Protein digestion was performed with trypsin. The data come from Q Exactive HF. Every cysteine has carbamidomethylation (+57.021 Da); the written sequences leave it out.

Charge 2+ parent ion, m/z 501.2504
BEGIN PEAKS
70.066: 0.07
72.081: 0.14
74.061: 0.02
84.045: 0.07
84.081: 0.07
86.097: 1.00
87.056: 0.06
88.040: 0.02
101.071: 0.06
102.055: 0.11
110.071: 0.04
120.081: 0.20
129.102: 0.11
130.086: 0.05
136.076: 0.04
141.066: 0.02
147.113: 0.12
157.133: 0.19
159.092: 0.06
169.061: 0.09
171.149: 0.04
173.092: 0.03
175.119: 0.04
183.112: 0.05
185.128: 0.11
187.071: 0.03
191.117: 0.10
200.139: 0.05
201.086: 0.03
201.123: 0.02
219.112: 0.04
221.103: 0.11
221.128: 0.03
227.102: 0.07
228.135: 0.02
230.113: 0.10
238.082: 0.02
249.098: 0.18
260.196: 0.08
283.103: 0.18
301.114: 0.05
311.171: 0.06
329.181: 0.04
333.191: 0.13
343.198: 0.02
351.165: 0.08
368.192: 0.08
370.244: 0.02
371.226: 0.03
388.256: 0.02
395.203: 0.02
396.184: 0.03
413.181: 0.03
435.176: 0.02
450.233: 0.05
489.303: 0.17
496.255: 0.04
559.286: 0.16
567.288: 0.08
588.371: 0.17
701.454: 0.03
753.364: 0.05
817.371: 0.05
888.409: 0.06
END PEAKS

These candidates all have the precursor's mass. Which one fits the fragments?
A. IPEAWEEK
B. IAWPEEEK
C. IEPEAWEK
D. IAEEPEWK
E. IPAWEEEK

IAEEPEWK, choice D.

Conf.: confident, 99%
Peaks accounted for: {"86.097": "immonium L/I", "157.133": "a2", "559.286": "y4", "333.191": "y2", "147.113": "y1", "185.128": "b2", "129.102": "y1-H2O", "102.055": "immonium E", "84.045": "immonium E-H2O", "84.081": "immonium K-NH3", "70.066": "immonium P", "888.409": "y7", "159.092": "immonium W", "130.086": "y1-NH3", "817.371": "y6", "413.181": "PEW internal"}
Probable second peptide in the scan: EGNIVTQIK (2+, m/z 501.29): b2 187.071, y2 260.196, b3 301.114, y3 388.256, y4 489.303, y5 588.371, y6 701.454